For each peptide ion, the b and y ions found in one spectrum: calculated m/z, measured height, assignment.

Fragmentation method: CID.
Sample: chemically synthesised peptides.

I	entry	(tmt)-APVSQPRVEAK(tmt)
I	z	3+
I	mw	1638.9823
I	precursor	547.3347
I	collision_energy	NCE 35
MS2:
670.3984=100 = y10++
301.2073=18 = b1
447.3128=18 = y2
597.3456=16 = b9++
712.4191=15 = b5
675.4238=12 = y4
576.3555=10 = y3
483.2901=9 = b7++
464.7925=8 = y6++
376.2757=7 = y1
497.3285=7 = b3
532.8243=6 = b8++
528.8218=5 = y7++
584.3605=5 = b4
572.3378=4 = y8++
632.8642=3 = b10++
188.6415=2 = y1++
621.8720=1 = y9++
//

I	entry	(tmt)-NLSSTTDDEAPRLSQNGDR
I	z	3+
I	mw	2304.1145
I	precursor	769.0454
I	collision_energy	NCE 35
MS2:
621.8129=100 = y11++
1066.0087=71 = b18++
679.3264=61 = y12++
1063.5105=56 = b8
557.2916=55 = y10++
948.4836=37 = b7
1192.5531=20 = b9
736.8398=19 = y13++
924.9196=14 = y17++
758.8757=12 = b12++
457.2972=10 = b2
344.2131=9 = b1
544.3292=9 = b3
981.4616=9 = y18++
521.7731=8 = y9++
732.4089=7 = b5
922.9630=7 = b15++
676.3009=6 = y6
789.3849=6 = y7
1263.5902=6 = b10
833.4566=3 = b6
881.4036=3 = y16++
1008.4952=3 = b17++
461.2103=2 = y4
589.2689=2 = y5
631.3613=2 = b4
815.4177=2 = b13++
858.9337=2 = b14++
979.9845=2 = b16++
787.3637=1 = y14++
1242.6185=1 = y11
//

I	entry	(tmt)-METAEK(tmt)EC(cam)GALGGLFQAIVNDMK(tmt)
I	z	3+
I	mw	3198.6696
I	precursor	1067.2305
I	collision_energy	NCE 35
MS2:
1027.0286=100 = b15++
1126.5764=100 = b17++
1091.0579=70 = b16++
835.4545=63 = y5
1347.1876=63 = b21++
953.4944=59 = b14++
736.3861=53 = y4
507.3162=50 = y2
839.9308=49 = b11++
948.5386=44 = y6
1019.5757=43 = y7
1521.8297=43 = y12
747.8703=31 = b9++
1294.7026=31 = y9
1412.7079=31 = b22++
376.2757=30 = y1
1148.6385=26 = b6
1232.6527=26 = b19++
783.3889=24 = b10++
896.9523=19 = b13++
1305.1952=19 = y20++
1437.7118=17 = b8
490.2533=16 = b2
962.0051=16 = y16++
574.3207=14 = y8++
1147.6343=14 = y8
1183.1184=14 = b18++
1407.7867=13 = y10
1678.8545=13 = b11
622.3431=11 = y3
1565.7704=11 = b10
662.3381=10 = b4
817.9605=10 = y13++
1464.8082=9 = y11
1735.8759=9 = b12
361.2107=7 = b1
1705.9508=7 = y14
719.3596=6 = b8++
791.3807=6 = b5
1905.9814=6 = b14
1269.6766=4 = y19++
1289.6741=4 = b20++
1634.9137=4 = y13
732.9077=3 = y11++
881.9898=3 = y15++
1277.6812=3 = b7
1420.2404=3 = y22++
1494.7333=3 = b9
853.4791=1 = y14++
1355.7190=1 = y21++
1923.0029=1 = y16
//

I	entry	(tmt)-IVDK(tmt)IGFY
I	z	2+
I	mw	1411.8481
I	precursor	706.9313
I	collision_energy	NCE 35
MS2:
557.3496=100 = b3
856.5130=92 = y5
616.3943=69 = b7++
542.8602=61 = b6++
457.8074=45 = b4++
514.3494=45 = b5++
1070.6084=39 = y7
343.2543=25 = b1
971.5400=23 = y6
442.3227=14 = b2
329.1496=3 = y2
914.6075=3 = b4
486.2736=2 = y6++
499.2551=2 = y4
535.8078=2 = y7++
1027.6915=2 = b5
1084.7130=2 = b6
1231.7815=1 = b7
//

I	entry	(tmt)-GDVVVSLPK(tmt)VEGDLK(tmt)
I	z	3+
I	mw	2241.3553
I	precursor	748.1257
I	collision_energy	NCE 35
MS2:
877.5087=100 = b13++
672.4186=70 = y8++
489.3598=59 = y2
921.0792=37 = y13++
791.4844=35 = b11++
402.2186=29 = b2
677.4290=27 = b9++
726.9631=24 = b10++
600.3555=23 = b4
871.5450=20 = y12++
661.4082=19 = y4
822.0108=19 = y11++
699.4238=17 = b5
790.4508=16 = y5
501.2870=15 = b3
786.4559=15 = b6
728.9606=13 = y9++
772.4766=13 = y10++
899.5400=12 = b7
1343.8298=11 = y8
889.5192=10 = y6
376.2757=8 = y1
934.0507=8 = b14++
819.9952=4 = b12++
978.5927=4 = y14++
604.3867=3 = y3
287.1917=2 = b1
623.8922=2 = y7++
1246.7771=2 = y7
1353.8506=2 = b9
1543.9459=2 = y10
331.2077=1 = y4++
//

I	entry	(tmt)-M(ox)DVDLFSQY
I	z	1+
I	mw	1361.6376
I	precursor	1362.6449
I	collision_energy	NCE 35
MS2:
1181.5710=100 = b8
966.4804=92 = b6
706.3279=61 = b4
819.4120=47 = b5
1053.5125=31 = b7
591.3010=13 = b3
492.2325=10 = b2
544.2402=4 = y4
//

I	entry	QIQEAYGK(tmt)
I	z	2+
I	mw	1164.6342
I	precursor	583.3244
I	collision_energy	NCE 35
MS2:
433.2972=100 = y2
596.3605=72 = y3
570.2882=29 = b5
796.4402=27 = y5
667.3976=25 = y4
733.3515=23 = b6
376.2757=18 = y1
924.4988=15 = y6
462.7531=11 = y6++
519.2951=11 = y7++
499.2511=10 = b4
790.3730=7 = b7
370.2085=6 = b3
242.1499=5 = b2
398.7238=1 = y5++
//

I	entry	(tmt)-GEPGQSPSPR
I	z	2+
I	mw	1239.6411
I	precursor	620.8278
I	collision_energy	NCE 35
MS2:
825.4213=100 = y8
416.2343=60 = b2
785.3991=21 = b6
969.4839=18 = b8
698.3671=15 = b5
287.1917=9 = b1
456.2565=8 = y4
543.2885=8 = y5
570.3085=7 = b4
1066.5366=7 = b9
954.4639=5 = y9
272.1717=4 = y2
513.2870=4 = b3
671.3471=4 = y6
728.3686=2 = y7
175.1190=1 = y1
359.2037=1 = y3
//

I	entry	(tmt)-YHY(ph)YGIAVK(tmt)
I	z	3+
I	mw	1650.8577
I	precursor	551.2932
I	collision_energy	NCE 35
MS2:
497.2071=100 = b5++
589.2677=55 = b7++
475.3441=48 = y2
376.2757=41 = y1
546.3813=27 = y3
468.6964=23 = b4++
387.1647=11 = b3++
716.4868=10 = y5
638.8019=9 = b8++
993.4069=7 = b5
530.2924=6 = b2
659.4653=5 = y4
553.7491=3 = b6++
773.3221=3 = b3
879.5501=2 = y6
1106.4910=2 = b6
440.2787=1 = y6++
//

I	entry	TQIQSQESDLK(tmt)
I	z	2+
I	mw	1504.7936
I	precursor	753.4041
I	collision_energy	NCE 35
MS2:
638.8510=100 = y9++
1035.5520=86 = y7
691.4188=71 = y4
376.2757=67 = y1
820.4614=51 = y5
1163.6106=40 = y8
1130.5323=39 = b10
489.3598=37 = y2
948.5200=28 = y6
230.1135=25 = b2
604.3867=25 = y3
1276.6946=24 = y9
343.1976=23 = b3
686.3468=23 = b6
1017.4484=23 = b9
815.3893=22 = b7
471.2562=18 = b4
558.2882=15 = b5
582.3089=11 = y8++
702.8802=11 = y10++
902.4214=8 = b8
474.7636=2 = y6++
518.2796=2 = y7++
410.7343=1 = y5++
//

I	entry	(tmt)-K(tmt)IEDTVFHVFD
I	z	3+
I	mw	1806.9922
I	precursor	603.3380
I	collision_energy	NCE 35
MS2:
646.3867=100 = b7++
714.9162=58 = b8++
764.4504=15 = b9++
472.7945=13 = b4++
572.8525=12 = b6++
281.1132=4 = y2
523.3184=3 = b5++
517.2405=1 = y4
//

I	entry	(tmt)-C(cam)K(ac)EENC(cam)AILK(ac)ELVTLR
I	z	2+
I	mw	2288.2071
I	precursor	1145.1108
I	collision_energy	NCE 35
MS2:
601.4032=100 = y5
1013.6354=100 = y8
1276.5863=93 = b8
689.3490=86 = b3
900.5513=72 = y7
818.3916=68 = b4
901.4549=66 = b12++
1163.5023=62 = b7
1092.4651=56 = b6
560.3064=52 = b2
730.4457=48 = y6
932.4345=47 = b5
1389.6704=46 = b9
1471.8301=43 = y12
1900.9709=40 = b13
1197.7566=35 = y10
1600.8727=32 = y13
390.2009=31 = b1
1126.7195=30 = y9
1357.7872=30 = y11
389.2507=21 = y3
1001.5130=19 = b14++
1559.7759=19 = b10
488.3191=16 = y4
1688.8185=16 = b11
1729.9153=15 = y14
844.9129=11 = b11++
1058.0551=9 = b15++
950.9891=8 = b13++
1801.9026=7 = b12
1900.0209=7 = y15
780.3916=6 = b10++
865.4613=5 = y14++
695.3388=4 = b9++
800.9400=4 = y13++
599.3819=3 = y10++
563.8633=2 = y9++
638.7968=2 = b8++
679.3972=1 = y11++
736.4187=1 = y12++
//

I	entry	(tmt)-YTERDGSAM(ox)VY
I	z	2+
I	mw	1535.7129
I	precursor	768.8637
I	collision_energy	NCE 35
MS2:
678.3268=100 = b10++
628.7926=60 = b9++
447.7296=40 = b5++
894.4518=40 = b5
623.3238=20 = b3
//